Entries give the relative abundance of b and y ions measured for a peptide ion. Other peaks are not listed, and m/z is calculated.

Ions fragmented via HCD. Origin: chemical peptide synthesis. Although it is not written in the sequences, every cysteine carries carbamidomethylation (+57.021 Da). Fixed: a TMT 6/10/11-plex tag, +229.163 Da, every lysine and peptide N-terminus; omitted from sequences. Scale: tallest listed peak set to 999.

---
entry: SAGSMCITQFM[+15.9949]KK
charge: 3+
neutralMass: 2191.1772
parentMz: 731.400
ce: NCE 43
ions:
  317.202: 579  # b1
  367.270: 140  # y2++
  376.276: 719  # y1
  388.239: 340  # b2
  445.261: 370  # b3
  532.293: 999  # b4
  663.333: 649  # b5
  733.534: 80  # y2
  823.364: 589  # b6
  936.448: 180  # b7
  1037.496: 120  # b8
  1165.554: 80  # b9

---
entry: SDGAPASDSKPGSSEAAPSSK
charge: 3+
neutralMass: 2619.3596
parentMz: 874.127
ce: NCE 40
ions:
  317.202: 140  # b1
  376.276: 170  # y1
  432.229: 529  # b2
  463.308: 170  # y2
  489.251: 340  # b3
  550.340: 90  # y3
  560.288: 509  # b4
  623.827: 20  # y11++
  647.393: 999  # y4
  657.341: 50  # b5
  687.867: 200  # b10++
  718.430: 260  # y5
  728.378: 80  # b6
  764.904: 30  # b12++
  789.467: 180  # y6
  802.456: 20  # y12++
  808.420: 30  # b13++
  845.972: 140  # y13++
  851.936: 20  # b14++
  903.486: 40  # y14++
  916.457: 120  # b15++
  918.509: 60  # y7
  930.437: 370  # b8
  947.002: 20  # y15++
  951.976: 90  # b16++
  987.494: 50  # b17++
  1005.541: 70  # y8
  1017.469: 100  # b9
  1031.047: 110  # y17++
  1095.076: 50  # y19++
  1149.595: 50  # y10
  1246.648: 370  # y11
  1374.727: 50  # b10
  1902.945: 20  # b16

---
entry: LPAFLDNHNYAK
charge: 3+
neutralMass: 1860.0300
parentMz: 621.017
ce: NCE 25
ions:
  343.254: 300  # b1
  376.276: 440  # y1
  431.243: 350  # y5++
  447.313: 470  # y2
  488.264: 509  # y6++
  511.344: 50  # b3
  545.778: 60  # y7++
  569.316: 509  # b8++
  602.320: 290  # y8++
  610.376: 649  # y3
  626.338: 999  # b9++
  707.869: 549  # b10++
  724.419: 769  # y4
  743.388: 140  # b11++
  759.899: 470  # y11++
  771.497: 80  # b5
  861.478: 90  # y5
  886.524: 569  # b6
  1000.567: 390  # b7

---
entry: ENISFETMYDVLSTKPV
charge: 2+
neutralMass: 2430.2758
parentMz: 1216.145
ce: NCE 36
ions:
  359.213: 549  # b1
  473.256: 999  # b2
  572.397: 420  # y3
  586.340: 629  # b3
  760.477: 500  # y5
  820.440: 340  # b5
  873.561: 470  # y6
  949.483: 639  # b6
  972.629: 250  # y7
  1050.531: 410  # b7
  1109.079: 759  # b15++
  1181.571: 330  # b8
  1250.719: 200  # y9
  1459.661: 629  # b10
  1482.807: 130  # y11
  1558.730: 200  # b11

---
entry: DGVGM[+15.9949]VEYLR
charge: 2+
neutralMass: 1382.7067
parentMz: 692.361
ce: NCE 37
ions:
  175.119: 999  # y1
  288.203: 100  # y2
  345.197: 569  # b1
  402.219: 290  # b2
  451.266: 490  # y3
  501.287: 340  # b3
  558.308: 400  # b4
  580.309: 80  # y4
  679.377: 170  # y5
  705.344: 270  # b5
  804.412: 60  # b6
  883.434: 20  # y7
  933.455: 160  # b7
  1039.524: 50  # y9
  1096.518: 40  # b8
  1209.602: 20  # b9

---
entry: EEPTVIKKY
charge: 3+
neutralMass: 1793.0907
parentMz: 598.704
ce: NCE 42
ions:
  182.081: 100  # y1
  359.213: 779  # b1
  448.802: 60  # y3++
  488.255: 999  # b2
  505.344: 100  # y4++
  539.339: 410  # y2
  554.878: 90  # y5++
  585.308: 70  # b3
  605.402: 80  # y6++
  628.387: 140  # b7++
  653.929: 519  # y7++
  686.356: 330  # b4
  718.450: 130  # y8++
  785.424: 350  # b5
  896.597: 160  # y3
  898.508: 240  # b6
  1009.681: 160  # y4
  1108.749: 50  # y5
  1209.797: 30  # y6
  1306.850: 60  # y7

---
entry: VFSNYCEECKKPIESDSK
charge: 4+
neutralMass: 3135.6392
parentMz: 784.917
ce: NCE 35
ions:
  329.239: 549  # b1
  376.276: 390  # y1
  463.308: 849  # y2
  476.307: 190  # b2
  563.339: 120  # b3
  573.692: 50  # y9+++
  578.335: 110  # y3
  627.036: 160  # y10+++
  665.367: 370  # y4
  670.050: 90  # y11+++
  677.382: 310  # b4
  681.406: 110  # y8++
  711.707: 300  # b11+++
  713.064: 50  # y12+++
  766.408: 40  # y13+++
  781.753: 150  # b13+++
  794.409: 350  # y5
  824.767: 110  # b14+++
  840.445: 150  # b5
  887.787: 140  # y16+++
  888.428: 140  # b10++
  892.120: 230  # b16+++
  907.493: 40  # y6
  921.131: 40  # b17+++
  936.810: 300  # y17+++
  940.050: 80  # y10++
  1000.476: 80  # b6
  1004.546: 999  # y7
  1067.057: 70  # b11++
  1069.093: 60  # y12++
  1129.519: 160  # b7
  1149.108: 60  # y13++
  1404.711: 110  # y17++
  1418.592: 90  # b9

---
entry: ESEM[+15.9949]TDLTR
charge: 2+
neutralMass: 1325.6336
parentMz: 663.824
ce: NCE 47
ions:
  175.119: 999  # y1
  276.167: 120  # y2
  359.213: 360  # b1
  389.251: 849  # y3
  446.245: 250  # b2
  504.278: 400  # y4
  575.287: 360  # b3
  605.325: 80  # y5
  938.397: 30  # b6

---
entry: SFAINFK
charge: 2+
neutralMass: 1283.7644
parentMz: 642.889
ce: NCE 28
ions:
  317.202: 759  # b1
  376.276: 480  # y1
  464.271: 420  # b2
  523.344: 370  # y2
  535.308: 829  # b3
  637.387: 999  # y3
  648.392: 879  # b4
  750.471: 509  # y4
  762.435: 320  # b5
  821.508: 380  # y5
  909.503: 190  # b6
  968.577: 380  # y6